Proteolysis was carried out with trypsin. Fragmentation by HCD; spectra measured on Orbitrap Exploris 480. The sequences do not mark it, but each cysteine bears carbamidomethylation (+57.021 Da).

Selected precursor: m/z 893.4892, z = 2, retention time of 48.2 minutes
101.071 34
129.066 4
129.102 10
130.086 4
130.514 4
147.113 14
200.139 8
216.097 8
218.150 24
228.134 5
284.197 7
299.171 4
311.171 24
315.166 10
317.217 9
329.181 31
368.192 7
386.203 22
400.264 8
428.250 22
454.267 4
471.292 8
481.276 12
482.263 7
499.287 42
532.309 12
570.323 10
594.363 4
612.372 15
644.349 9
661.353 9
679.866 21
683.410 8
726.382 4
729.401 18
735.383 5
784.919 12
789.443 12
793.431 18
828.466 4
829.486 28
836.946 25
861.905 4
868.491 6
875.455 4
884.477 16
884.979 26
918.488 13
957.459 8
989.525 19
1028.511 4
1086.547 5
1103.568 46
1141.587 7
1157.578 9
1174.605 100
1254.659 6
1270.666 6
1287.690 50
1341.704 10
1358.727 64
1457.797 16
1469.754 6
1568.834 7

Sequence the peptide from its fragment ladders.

Precursor m/z 893.4892 at 2+ works out to 1784.964 Da neutral mass.

The y ladder begins at 19.018 (water plus a proton) and is read from the C-terminus:
y1 147.113: +128.095 = K
y2 218.150: +71.037 = A
y3 317.217: +99.067 = V
y5 532.309: +215.092 = possibly N + T, or Q + S
y6 661.353: +129.044 = E
y7 789.443: +128.090 = K
y8 918.488: +129.045 = E
y9 989.525: +71.037 = A
y10 1103.568: +114.043 = N
y11 1174.605: +71.037 = A
y12 1287.690: +113.085 = L/I
y13 1358.727: +71.037 = A
y14 1457.797: +99.070 = V
From the last y ion up to MH+: 328.17 = unidentified residues

b-ion series, N-terminus onward, starting at 1.007 (a proton):
b? 329.181: +328.174 = unidentified residues
b? 428.250: +99.069 = V
b? 499.287: +71.037 = A
b? 612.372: +113.085 = L/I
b? 683.410: +71.038 = A
b? 868.491: +185.081 = possibly A + N, or G + Q
b? 1254.659: +386.168 = unidentified residues
b? 1341.704: +87.045 = S
b? 1469.754: +128.050 = Q
b? 1568.834: +99.080 = V
Subtracting water and the last b ion from MH+: 199.13 = possibly A + K

What the steps support is [gap 328.174]VALANAEKESQVAK; they leave the rest open. Mass does not tell L from I, so L stands for either.

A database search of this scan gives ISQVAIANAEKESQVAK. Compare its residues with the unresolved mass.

The gap of 328.174 is ISQ, calculated 328.175.
The peptide's calculated mass is 1784.963 Da.

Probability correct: 99%
Annotated peaks: 101.071 -> Q immonium, 129.102 -> y1-H2O, 130.086 -> y1-NH3, 147.113 -> y1, 200.139 -> y2-H2O, 216.097 -> int SQ, 218.150 -> y2, 228.134 -> int QV, 284.197 -> int VAI, 299.171 -> int QVA, 311.171 -> b3-H2O, 315.166 -> int SQV, 317.217 -> y3, 329.181 -> b3, 386.203 -> int SQVA, 428.250 -> b4, 471.292 -> a5, 481.276 -> b5-H2O, 482.263 -> b5-NH3, 499.287 -> b5, 532.309 -> y5, 594.363 -> b6-H2O, 612.372 -> b6, 644.349 -> y12^2+, 661.353 -> y6, 679.866 -> y13^2+, 683.410 -> b7, 726.382 -> b14-H2O^2+, 729.401 -> y14^2+, 735.383 -> b14^2+, 784.919 -> b15^2+, 789.443 -> y7, 793.431 -> y15^2+, 836.946 -> y16^2+, 868.491 -> b9, 884.477 -> precursor-H2O^2+, 884.979 -> precursor-NH3^2+, 918.488 -> y8, 989.525 -> y9, 1086.547 -> y10-NH3, 1103.568 -> y10, 1157.578 -> y11-NH3, 1174.605 -> y11, 1254.659 -> b12, 1270.666 -> y12-NH3, 1287.690 -> y12, 1341.704 -> b13, 1358.727 -> y13, 1457.797 -> y14, 1469.754 -> b14, 1568.834 -> b15